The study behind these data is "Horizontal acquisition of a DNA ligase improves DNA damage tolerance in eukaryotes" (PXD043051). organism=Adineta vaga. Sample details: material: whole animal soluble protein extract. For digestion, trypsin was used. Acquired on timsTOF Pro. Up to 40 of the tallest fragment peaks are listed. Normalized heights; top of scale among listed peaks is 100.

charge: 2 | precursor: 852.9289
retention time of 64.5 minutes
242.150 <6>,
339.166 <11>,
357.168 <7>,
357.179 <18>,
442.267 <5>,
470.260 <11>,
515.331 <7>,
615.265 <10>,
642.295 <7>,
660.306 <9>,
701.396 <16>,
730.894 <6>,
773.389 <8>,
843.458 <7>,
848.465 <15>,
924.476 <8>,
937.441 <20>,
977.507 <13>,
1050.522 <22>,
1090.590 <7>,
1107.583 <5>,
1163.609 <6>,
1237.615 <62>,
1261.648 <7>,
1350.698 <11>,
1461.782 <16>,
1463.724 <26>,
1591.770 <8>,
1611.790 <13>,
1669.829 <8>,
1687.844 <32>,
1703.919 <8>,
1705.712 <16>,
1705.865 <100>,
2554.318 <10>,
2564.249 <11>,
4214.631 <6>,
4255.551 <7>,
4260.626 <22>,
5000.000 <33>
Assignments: y4 515.331 | y6 +GE 701.396 | y7 +F 848.465 | y8 +E 977.507 | y9 +I 1090.590 | y13 1463.724 | y14 +Q 1591.770 | b2 +LQ 242.150
Putative peptide: LQSNGDIEFGELNIR (prob. 99%)
Elemental formula: C73H117N21O26; Precursor mass error: -2.7 ppm; Backbone bonds with an ion: 7 of 14; Residues the ladder does not order: S3-D6, G10-E11, L12-R15